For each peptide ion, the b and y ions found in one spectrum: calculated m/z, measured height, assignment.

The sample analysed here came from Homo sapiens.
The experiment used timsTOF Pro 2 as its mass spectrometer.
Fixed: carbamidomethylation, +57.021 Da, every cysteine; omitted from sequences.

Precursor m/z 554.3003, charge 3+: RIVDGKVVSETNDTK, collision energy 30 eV
mz[248.160] = 238 [y(2)]
mz[270.192] = 233 [b(2)]
mz[335.206] = 176 [b(6)++]
mz[363.187] = 202 [y(3)]
mz[384.740] = 415 [b(7)++]
mz[434.274] = 119 [b(8)++]
mz[477.230] = 67 [y(4)]
mz[484.288] = 1000 [b(4)]
mz[541.309] = 632 [b(5)]
mz[542.311] = 306 [b(10)++]
mz[578.278] = 622 [y(5)]
mz[592.835] = 130 [b(11)++]
mz[649.857] = 316 [b(12)++]
mz[669.404] = 679 [b(6)]
mz[707.321] = 202 [y(6)]
mz[707.370] = 155 [b(13)++]
mz[768.473] = 140 [b(7)]
mz[794.353] = 549 [y(7)]
mz[867.541] = 270 [b(8)]
mz[893.421] = 254 [y(8)]
mz[992.490] = 52 [y(9)]
mz[1083.616] = 52 [b(10)]

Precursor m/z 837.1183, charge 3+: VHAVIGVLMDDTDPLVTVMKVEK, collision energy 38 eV
mz[237.135] = 654 [b(2)]
mz[308.172] = 766 [b(3)]
mz[375.224] = 136 [y(3)]
mz[503.319] = 123 [y(4)]
mz[520.324] = 123 [b(5)]
mz[572.344] = 629 [y(10)++]
mz[577.346] = 839 [b(6)]
mz[626.324] = 420 [b(12)++]
mz[634.359] = 259 [y(5)]
mz[676.414] = 309 [b(7)]
mz[737.895] = 296 [y(13)++]
mz[789.498] = 136 [b(8)]
mz[834.475] = 123 [y(7)]
mz[838.440] = 1000 [b(16)++]
mz[917.470] = 679 [y(16)++]
mz[1035.566] = 605 [b(10)]
mz[1137.110] = 271 [y(21)++]
mz[1143.681] = 444 [y(10)]
mz[1258.708] = 469 [y(11)]
mz[1366.667] = 123 [b(13)]
mz[1589.809] = 136 [y(14)]

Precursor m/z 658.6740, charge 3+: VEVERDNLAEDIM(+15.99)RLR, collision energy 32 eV
mz[229.118] = 755 [b(2)]
mz[352.715] = 1000 [y(5)++]
mz[410.229] = 217 [y(6)++]
mz[421.704] = 660 [b(7)++]
mz[513.764] = 330 [b(9)++]
mz[623.832] = 490 [y(10)++]
mz[635.799] = 528 [b(11)++]
mz[728.357] = 113 [b(6)]
mz[819.451] = 349 [y(6)]
mz[842.400] = 104 [b(7)]
mz[873.452] = 245 [y(14)++]
mz[955.484] = 283 [b(8)]
mz[1026.521] = 292 [b(9)]
mz[1155.564] = 406 [b(10)]
mz[1270.591] = 217 [b(11)]

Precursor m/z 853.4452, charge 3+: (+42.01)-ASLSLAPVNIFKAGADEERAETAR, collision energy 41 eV
mz[347.204] = 478 [y(3)]
mz[401.203] = 1000 [b(4)]
mz[476.246] = 149 [y(4)]
mz[481.239] = 687 [y(8)++]
mz[585.324] = 149 [b(6)]
mz[602.781] = 343 [y(11)++]
mz[638.300] = 418 [y(12)++]
mz[703.385] = 149 [y(6)]
mz[987.506] = 925 [y(18)++]
mz[1023.024] = 702 [y(19)++]
mz[1079.566] = 522 [y(20)++]
mz[1123.082] = 149 [y(21)++]

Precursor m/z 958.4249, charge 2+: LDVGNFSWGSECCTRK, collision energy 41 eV
mz[328.187] = 667 [b(3)]
mz[499.251] = 262 [b(5)]
mz[940.398] = 1000 [y(7)]
mz[1183.498] = 548 [y(9)]
mz[1270.530] = 548 [y(10)]

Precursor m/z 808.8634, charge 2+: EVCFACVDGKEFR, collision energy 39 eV
mz[322.187] = 455 [y(2)]
mz[389.149] = 525 [b(3)]
mz[451.230] = 535 [y(3)]
mz[536.217] = 232 [b(4)]
mz[579.325] = 434 [y(4)]
mz[607.254] = 434 [b(5)]
mz[636.346] = 151 [y(5)]
mz[751.373] = 1000 [y(6)]
mz[850.442] = 525 [y(7)]
mz[1010.472] = 212 [y(8)]
mz[1081.510] = 505 [y(9)]
mz[1228.578] = 111 [y(10)]
mz[1388.609] = 111 [y(11)]

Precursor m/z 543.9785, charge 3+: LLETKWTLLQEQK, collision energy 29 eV
mz[275.171] = 356 [y(2)]
mz[457.266] = 542 [b(4)]
mz[532.273] = 407 [y(4)]
mz[587.335] = 424 [y(9)++]
mz[637.859] = 831 [y(10)++]
mz[645.357] = 678 [y(5)]
mz[702.380] = 661 [y(11)++]
mz[758.441] = 407 [y(6)]
mz[859.488] = 1000 [y(7)]
mz[1045.568] = 186 [y(8)]
mz[1274.710] = 186 [y(10)]

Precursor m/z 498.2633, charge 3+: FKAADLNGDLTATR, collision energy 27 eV
mz[276.167] = 206 [y(2)]
mz[276.171] = 250 [b(2)]
mz[347.204] = 169 [y(3)]
mz[347.208] = 154 [b(3)]
mz[448.251] = 1000 [y(4)]
mz[533.272] = 272 [b(5)]
mz[561.336] = 302 [y(5)]
mz[646.356] = 81 [b(6)]
mz[676.362] = 360 [y(6)]
mz[733.384] = 346 [y(7)]
mz[760.399] = 279 [b(7)]
mz[847.427] = 88 [y(8)]
mz[932.447] = 147 [b(9)]

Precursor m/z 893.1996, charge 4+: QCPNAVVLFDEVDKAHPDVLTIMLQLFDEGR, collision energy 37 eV
mz[289.096] = 908 [b(2)]
mz[361.183] = 421 [y(3)]
mz[368.685] = 290 [y(6)++]
mz[476.210] = 763 [y(4)]
mz[489.256] = 145 [y(8)++]
mz[500.192] = 395 [b(4)]
mz[623.278] = 1000 [y(5)]
mz[670.298] = 619 [b(6)]
mz[736.362] = 500 [y(6)]
mz[864.421] = 645 [y(7)]
mz[977.505] = 619 [y(8)]
mz[1108.546] = 658 [y(9)]
mz[1221.630] = 158 [y(10)]
mz[1231.623] = 658 [b(22)++]
mz[1273.588] = 132 [b(11)]
mz[1322.677] = 132 [y(11)]
mz[1372.657] = 145 [b(12)]
mz[1401.213] = 303 [y(24)++]
mz[1417.714] = 132 [b(25)++]
mz[1435.761] = 145 [y(12)]
mz[1535.800] = 132 [y(27)++]

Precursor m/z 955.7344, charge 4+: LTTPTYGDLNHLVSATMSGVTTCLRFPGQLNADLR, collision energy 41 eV
mz[288.203] = 556 [y(2)]
mz[474.267] = 535 [y(4)]
mz[829.453] = 101 [y(7)]
mz[881.457] = 475 [y(15)++]
mz[930.991] = 404 [y(16)++]
mz[959.502] = 111 [y(17)++]
mz[1003.018] = 1000 [y(18)++]
mz[1068.538] = 283 [y(19)++]
mz[1119.062] = 424 [y(20)++]
mz[1154.580] = 202 [y(21)++]
mz[1198.096] = 414 [y(22)++]
mz[1247.631] = 222 [y(23)++]
mz[1304.173] = 212 [y(24)++]
mz[1372.702] = 232 [y(25)++]
mz[1572.290] = 111 [y(29)++]

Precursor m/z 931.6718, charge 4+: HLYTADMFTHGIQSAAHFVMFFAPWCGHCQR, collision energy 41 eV
mz[251.150] = 218 [b(2)]
mz[303.178] = 159 [y(2)]
mz[329.148] = 292 [y(5)++]
mz[409.163] = 218 [y(6)++]
mz[414.214] = 185 [b(3)]
mz[463.208] = 221 [y(3)]
mz[490.221] = 159 [b(8)++]
mz[515.261] = 192 [b(4)]
mz[540.745] = 130 [b(9)++]
mz[550.729] = 756 [y(8)++]
mz[586.248] = 318 [y(9)++]
mz[586.298] = 104 [b(5)]
mz[600.267] = 218 [y(4)]
mz[609.274] = 156 [b(10)++]
mz[637.785] = 84 [b(11)++]
mz[657.289] = 266 [y(5)]
mz[659.782] = 198 [y(10)++]
mz[694.327] = 224 [b(12)++]
mz[701.325] = 169 [b(6)]
mz[733.316] = 140 [y(11)++]
mz[758.356] = 120 [b(13)++]
mz[801.872] = 104 [b(14)++]
mz[817.319] = 39 [y(6)]
mz[832.366] = 91 [b(7)]
mz[837.391] = 162 [b(15)++]
mz[872.909] = 65 [b(16)++]
mz[921.905] = 201 [y(14)++]
mz[941.439] = 71 [b(17)++]
mz[979.434] = 75 [b(8)]
mz[1003.398] = 302 [y(7)]
mz[1014.973] = 114 [b(18)++]
mz[1025.953] = 39 [y(16)++]
mz[1061.471] = 42 [y(17)++]
mz[1064.507] = 159 [b(19)++]
mz[1080.482] = 75 [b(9)]
mz[1100.451] = 1000 [y(8)]
mz[1104.988] = 149 [y(18)++]
mz[1130.027] = 273 [b(20)++]
mz[1169.017] = 257 [y(19)++]
mz[1171.488] = 471 [y(9)]
mz[1203.562] = 315 [b(21)++]
mz[1217.541] = 39 [b(10)]
mz[1225.559] = 39 [y(20)++]
mz[1254.070] = 36 [y(21)++]
mz[1277.096] = 75 [b(22)++]
mz[1312.614] = 114 [b(23)++]
mz[1318.557] = 169 [y(10)]
mz[1322.599] = 32 [y(22)++]
mz[1361.141] = 153 [b(24)++]
mz[1373.123] = 114 [y(23)++]
mz[1387.646] = 182 [b(12)]
mz[1465.625] = 162 [y(11)]
mz[1569.691] = 172 [y(26)++]
mz[1596.666] = 143 [y(12)]
mz[1605.209] = 36 [y(27)++]